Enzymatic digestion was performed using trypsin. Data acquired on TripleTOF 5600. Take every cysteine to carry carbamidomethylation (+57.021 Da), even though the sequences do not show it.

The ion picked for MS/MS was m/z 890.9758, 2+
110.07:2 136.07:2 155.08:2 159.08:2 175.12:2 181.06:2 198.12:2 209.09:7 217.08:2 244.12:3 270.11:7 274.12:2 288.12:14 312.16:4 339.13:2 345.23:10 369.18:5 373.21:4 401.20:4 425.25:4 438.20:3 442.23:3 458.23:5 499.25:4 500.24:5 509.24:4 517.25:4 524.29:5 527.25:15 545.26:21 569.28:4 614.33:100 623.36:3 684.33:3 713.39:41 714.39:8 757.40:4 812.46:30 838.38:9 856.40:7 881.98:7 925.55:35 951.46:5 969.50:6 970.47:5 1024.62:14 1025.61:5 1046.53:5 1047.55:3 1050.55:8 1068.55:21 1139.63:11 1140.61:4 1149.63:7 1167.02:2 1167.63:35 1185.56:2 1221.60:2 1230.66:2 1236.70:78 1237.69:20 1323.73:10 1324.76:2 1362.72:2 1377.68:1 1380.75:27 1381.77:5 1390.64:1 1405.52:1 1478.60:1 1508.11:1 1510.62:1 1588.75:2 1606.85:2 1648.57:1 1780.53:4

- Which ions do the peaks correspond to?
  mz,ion
175.12,y1
345.23,y3
614.33,y6
713.39,y7
812.46,y8
925.55,y9
1024.62,y10
1139.63,y11
1236.70,y12
1323.73,y13
1380.75,y14
288.12,b3
401.20,b4
458.23,b5
545.26,b6
856.40,b9
969.50,b10
1068.55,b11
1167.63,b12
1606.85,b17
442.23,y4-H2O
499.25,y5-H2O
500.24,y5-NH3
1362.72,y14-H2O
270.11,b3-H2O
527.25,b6-H2O
838.38,b9-H2O
951.46,b10-H2O
1050.55,b11-H2O
1149.63,b12-H2O
881.98,parent-H2O++
369.18,internal VPGD

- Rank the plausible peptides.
  ATDLGSPDVLVVPGDVAR (secure)

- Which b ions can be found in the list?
  b3, b4, b5, b6, b9, b10, b11, b12 and b17.

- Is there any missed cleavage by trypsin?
  No site was missed.

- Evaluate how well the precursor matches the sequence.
  Theoretical m/z = 890.9756, thus error = +0.2 ppm.